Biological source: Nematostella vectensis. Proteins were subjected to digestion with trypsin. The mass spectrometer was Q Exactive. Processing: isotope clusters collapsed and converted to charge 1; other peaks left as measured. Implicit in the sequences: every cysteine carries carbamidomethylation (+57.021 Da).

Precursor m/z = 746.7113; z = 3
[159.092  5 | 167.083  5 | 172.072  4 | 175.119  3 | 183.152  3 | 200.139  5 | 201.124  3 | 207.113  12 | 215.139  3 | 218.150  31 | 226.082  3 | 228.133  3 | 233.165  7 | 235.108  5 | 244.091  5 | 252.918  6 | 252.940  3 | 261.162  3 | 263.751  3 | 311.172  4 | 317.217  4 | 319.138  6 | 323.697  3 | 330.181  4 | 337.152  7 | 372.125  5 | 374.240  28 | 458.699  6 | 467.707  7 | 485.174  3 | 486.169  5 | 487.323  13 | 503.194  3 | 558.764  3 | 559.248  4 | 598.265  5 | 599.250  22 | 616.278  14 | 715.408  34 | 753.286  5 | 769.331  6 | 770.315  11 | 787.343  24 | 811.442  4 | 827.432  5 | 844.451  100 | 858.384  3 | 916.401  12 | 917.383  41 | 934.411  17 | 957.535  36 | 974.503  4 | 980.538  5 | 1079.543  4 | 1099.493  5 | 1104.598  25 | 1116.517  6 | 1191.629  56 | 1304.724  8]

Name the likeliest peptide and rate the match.
QMENIGNFLSFIENNLGVAK
Probability correct: 99%
Next best: none in contention

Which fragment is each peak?
y8 = 844.451, y11 = 1191.629, b8-NH3 = 917.383, y9 = 957.535, y7 = 715.408, y2 = 218.150, y4 = 374.240, y10 = 1104.598, b7 = 787.343, b5-NH3 = 599.250, b8 = 934.411, b5 = 616.278, y5 = 487.323, internal-SF-CO = 207.113, b8-H2O = 916.401, b7-NH3 = 770.315, y12 = 1304.724, internal-FL-CO = 233.165, b10-H2O = 1116.517, internal-GNF = 319.138, b7-H2O = 769.331, internal-SF = 235.108, b5-H2O = 598.265, b3-NH3 = 372.125, y8-NH3 = 827.432, internal-EN = 244.091, b4-NH3 = 486.169, y2-H2O = 200.139, internal-GN = 172.072, y3 = 317.217, b4-H2O = 485.174, b4 = 503.194, internal-FL = 261.162, y2-NH3 = 201.124, internal-EN-H2O = 226.082, internal-NI = 228.133

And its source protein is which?
Calponin-homology (CH) domain-containing protein (NEMVEDRAFT_v1g88915, A7RPB8), residues 84 to 103.

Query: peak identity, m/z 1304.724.
At m/z 1304.724 the ion is y12, which denotes the last 12 residues (LSFIENNLGVAK), charge 1+.